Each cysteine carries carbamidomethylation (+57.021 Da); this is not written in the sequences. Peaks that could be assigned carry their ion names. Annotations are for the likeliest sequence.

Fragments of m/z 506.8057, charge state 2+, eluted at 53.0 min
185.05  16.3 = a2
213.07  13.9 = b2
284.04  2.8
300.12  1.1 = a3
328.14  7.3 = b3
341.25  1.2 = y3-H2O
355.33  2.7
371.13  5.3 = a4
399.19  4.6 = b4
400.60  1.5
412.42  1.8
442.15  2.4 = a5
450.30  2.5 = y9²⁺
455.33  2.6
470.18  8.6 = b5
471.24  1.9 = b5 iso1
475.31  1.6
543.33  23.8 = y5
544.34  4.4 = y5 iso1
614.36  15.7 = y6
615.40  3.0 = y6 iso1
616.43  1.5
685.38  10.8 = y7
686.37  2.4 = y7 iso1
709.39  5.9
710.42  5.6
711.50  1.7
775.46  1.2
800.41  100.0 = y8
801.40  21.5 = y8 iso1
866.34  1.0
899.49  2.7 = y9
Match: LVDAAPSVLK [secure]
PTMs: none
Bonds covered: 5 of 9
Precursor neutral mass: 1011.597 Da
Order not shown by the fragments: P6-K10

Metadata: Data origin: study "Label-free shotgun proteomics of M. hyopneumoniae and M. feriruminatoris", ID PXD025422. Species in the dataset: Mesomycoplasma hyopneumoniae 232 and Mycoplasma feriruminatoris. The peptides result from digestion with trypsin. Instrument = LTQ Orbitrap Velos; fragmentation = CID. Expect fragment mass errors of up to 0.5 m/z.